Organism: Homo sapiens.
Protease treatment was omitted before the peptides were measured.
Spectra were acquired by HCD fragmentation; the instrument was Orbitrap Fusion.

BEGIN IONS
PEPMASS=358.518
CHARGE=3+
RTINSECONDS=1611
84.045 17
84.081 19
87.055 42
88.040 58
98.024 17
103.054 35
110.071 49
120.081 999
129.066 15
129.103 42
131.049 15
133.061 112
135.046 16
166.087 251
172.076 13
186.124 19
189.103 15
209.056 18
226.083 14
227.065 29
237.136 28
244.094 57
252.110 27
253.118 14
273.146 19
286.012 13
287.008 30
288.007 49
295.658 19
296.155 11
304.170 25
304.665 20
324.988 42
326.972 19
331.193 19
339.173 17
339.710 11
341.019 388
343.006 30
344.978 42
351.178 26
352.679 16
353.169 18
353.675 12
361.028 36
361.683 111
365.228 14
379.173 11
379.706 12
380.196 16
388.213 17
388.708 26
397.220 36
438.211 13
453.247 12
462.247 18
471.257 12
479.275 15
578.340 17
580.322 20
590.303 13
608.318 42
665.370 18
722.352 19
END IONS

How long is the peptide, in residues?
9 residues in total.

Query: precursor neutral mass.
Using (m/z − 1.00728) × 3, the mass is 1072.532 Da.

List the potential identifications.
{"DQKVHNVSF": "99%"}

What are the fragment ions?
84.045 [imm. Q-17], 84.081 [imm. K-17], 87.055 [imm. N], 88.040 [a1], 110.071 [imm. H], 120.081 [imm. F], 166.087 [y1], 226.083 [b2-18], 227.065 [b2-17], 237.136 [internal-VH], 244.094 [b2], 252.110 [internal-HN], 253.118 [y2], 295.658 [b5-18^2], 304.665 [b5^2], 351.178 [internal-VHN], 352.679 [b6-18^2], 353.169 [b6-17^2], 361.683 [b6^2], 365.228 [internal-KVH], 438.211 [internal-HNVS], 453.247 [b4-18], 471.257 [b4], 479.275 [internal-KVHN], 580.322 [a5], 590.303 [b5-18], 608.318 [b5], 722.352 [b6]

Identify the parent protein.
Beta-parvin (PARVB, Q9HBI1), residues 313 to 321.

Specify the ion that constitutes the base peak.
The signal at m/z 120.081 is annotated imm. F: the immonium ion of phenylalanine.